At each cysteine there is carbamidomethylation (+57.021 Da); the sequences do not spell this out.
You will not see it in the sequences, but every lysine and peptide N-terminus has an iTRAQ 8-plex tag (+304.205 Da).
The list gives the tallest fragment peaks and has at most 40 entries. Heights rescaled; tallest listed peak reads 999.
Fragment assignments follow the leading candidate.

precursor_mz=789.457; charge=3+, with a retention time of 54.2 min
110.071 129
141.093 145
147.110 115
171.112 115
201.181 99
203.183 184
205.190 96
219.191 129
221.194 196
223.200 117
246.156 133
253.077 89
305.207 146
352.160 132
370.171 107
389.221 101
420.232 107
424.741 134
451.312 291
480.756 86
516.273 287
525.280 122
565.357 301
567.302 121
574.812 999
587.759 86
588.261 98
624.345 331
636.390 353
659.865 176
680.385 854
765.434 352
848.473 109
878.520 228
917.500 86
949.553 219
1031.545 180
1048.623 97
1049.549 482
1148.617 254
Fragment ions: 451.312 y1, 565.357 y2, 636.390 y3, 765.434 y4, 878.520 y5, 949.553 y6, 1048.623 y7, 420.232 b1, 567.302 b2, 680.385 b3, 848.473 b5, 1049.549 b7, 1148.617 b8, 917.500 b6-H2O, 1031.545 b7-H2O, 171.112 int VA, 370.171 int PASN
Peptide call: DFLPASNVVAVAIEANK, high, 99%
Formula: C93[13C]14H176N26[15N]2O31
Theoretical neutral mass: 2365.3467 Da
Bond coverage: 13 of 16
Protein match: Phosphatidylinositol-specific phospholipase C X domain-containing protein (C7M84_007820, A0A3R7PG65)
Organism: Penaeus vannamei
Observed mass: 2365.349 Da
Peptide ends: one end was not made by the enzyme
Order not shown by the fragments: P4-A5, S6-N7, V9-A10

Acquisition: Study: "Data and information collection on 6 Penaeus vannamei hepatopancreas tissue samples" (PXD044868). Sample organism: Penaeus vannamei. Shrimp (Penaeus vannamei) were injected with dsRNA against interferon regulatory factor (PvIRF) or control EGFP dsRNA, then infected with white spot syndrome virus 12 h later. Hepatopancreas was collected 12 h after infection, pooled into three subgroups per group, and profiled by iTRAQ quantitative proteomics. Conditions of this sample: material: hepatopancreas; treatment: white spot syndrome virus infection; time: 12 h post infection. The proteins underwent trypsin digestion. The data come from Q Exactive HF.